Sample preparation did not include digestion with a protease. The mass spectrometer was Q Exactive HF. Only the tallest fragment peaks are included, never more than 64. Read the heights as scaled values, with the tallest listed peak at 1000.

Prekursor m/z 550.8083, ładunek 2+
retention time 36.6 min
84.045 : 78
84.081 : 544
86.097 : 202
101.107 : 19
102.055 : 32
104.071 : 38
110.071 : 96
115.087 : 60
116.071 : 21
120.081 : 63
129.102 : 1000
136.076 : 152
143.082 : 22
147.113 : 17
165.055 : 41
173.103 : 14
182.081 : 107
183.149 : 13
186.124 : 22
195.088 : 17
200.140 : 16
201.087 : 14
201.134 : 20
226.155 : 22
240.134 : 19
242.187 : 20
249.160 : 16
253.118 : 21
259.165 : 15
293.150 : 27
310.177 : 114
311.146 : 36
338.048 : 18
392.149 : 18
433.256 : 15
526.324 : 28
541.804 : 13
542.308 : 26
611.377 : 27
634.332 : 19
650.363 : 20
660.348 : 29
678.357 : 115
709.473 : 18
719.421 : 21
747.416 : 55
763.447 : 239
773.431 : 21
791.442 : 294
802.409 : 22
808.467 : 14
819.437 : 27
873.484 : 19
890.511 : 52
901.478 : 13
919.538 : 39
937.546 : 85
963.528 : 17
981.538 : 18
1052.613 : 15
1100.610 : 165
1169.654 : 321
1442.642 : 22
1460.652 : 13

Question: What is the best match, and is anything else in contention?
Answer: YIRGSTIKY
Certainty: 0.99

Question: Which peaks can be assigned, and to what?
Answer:
  84.08 immonium K-NH3
  86.10 immonium L/I
  101.11 immonium K
  136.08 immonium Y
  182.08 y1
  249.16 a2
  293.15 y2-NH3
  310.18 y2
  433.26 b3
  541.80 precursor-H2O++
  650.36 a6
  660.35 b6-H2O
  678.36 b6
  763.45 a7
  773.43 b7-H2O
  791.44 b7
  919.54 b8
  937.55 y8
  1100.61 precursor

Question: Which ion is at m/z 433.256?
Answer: For m/z 433.256, the assignment is b3: the first 3 residues (YIR), charge 1+.

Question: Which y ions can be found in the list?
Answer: y1, y2 and y8.

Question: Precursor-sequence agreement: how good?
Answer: Against the calculated m/z of 550.8086, the error is -0.5 ppm.